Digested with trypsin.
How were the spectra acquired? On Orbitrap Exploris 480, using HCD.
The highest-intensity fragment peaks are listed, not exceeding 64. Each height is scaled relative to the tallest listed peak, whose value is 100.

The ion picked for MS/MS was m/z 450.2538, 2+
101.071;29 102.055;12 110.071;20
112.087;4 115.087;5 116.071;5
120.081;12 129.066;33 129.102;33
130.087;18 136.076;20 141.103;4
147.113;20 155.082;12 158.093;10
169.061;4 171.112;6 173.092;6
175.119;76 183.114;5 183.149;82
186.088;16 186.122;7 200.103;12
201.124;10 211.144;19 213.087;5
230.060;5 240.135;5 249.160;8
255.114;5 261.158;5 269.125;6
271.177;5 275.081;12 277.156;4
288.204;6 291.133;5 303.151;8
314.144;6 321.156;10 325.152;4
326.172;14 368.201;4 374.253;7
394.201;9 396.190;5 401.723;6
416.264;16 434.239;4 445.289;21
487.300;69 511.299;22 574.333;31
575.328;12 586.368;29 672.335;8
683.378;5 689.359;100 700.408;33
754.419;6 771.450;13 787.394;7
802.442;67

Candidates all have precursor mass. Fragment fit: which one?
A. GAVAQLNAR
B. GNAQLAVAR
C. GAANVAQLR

C
Matched b and y ion counts: 3 for A, 2 for B and 10 for C.

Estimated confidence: fairly confident
Labelled peaks:
m/z 175.12: y1
m/z 288.20: y2
m/z 416.26: y3
m/z 487.30: y4
m/z 586.37: y5
m/z 700.41: y6
m/z 771.45: y7
m/z 129.07: b2
m/z 200.10: b3
m/z 314.14: b4
m/z 158.09: y1-NH3
m/z 271.18: y2-NH3
m/z 683.38: y6-NH3
m/z 754.42: y7-NH3
m/z 396.19: b5-NH3
m/z 101.07: a2
m/z 112.09: imm. R-NH3